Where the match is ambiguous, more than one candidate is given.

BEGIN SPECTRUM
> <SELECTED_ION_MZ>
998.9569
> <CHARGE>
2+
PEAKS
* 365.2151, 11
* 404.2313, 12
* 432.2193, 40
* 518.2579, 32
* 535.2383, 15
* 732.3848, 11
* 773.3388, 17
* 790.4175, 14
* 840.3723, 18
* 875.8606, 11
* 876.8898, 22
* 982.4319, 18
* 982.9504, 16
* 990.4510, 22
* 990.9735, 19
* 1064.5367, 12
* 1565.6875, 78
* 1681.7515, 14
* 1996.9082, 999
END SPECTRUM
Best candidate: VFANPEDC[+57.0215]AGFGK[+86.0368]GENAK
Reliability: 40%
Neutral mass: 1995.899 Da
Fragment matches:
518.26 y5
732.38 y6
1064.54 y10
1565.69 y14
840.37 y15^2
432.22 b4
773.34 b7
404.23 a4
990.45 precursor-NH3^2
1996.91 precursor

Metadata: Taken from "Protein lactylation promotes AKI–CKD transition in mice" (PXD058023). The sample was obtained from Mus musculus. Kidney tissue ground in liquid nitrogen and lysed in 8 M urea with deacetylase inhibitors (NAM, TSA). Proteins reduced with DTT, alkylated with iodoacetamide and digested with trypsin. Lactyl-lysine peptides enriched, analysed by LC-MS/MS on a timsTOF Pro. Conditions of this sample: material: kidney. Digest: trypsin. The instrument used was timsTOF Pro. Processing: isotope clusters collapsed and converted to charge 1; other peaks left as measured.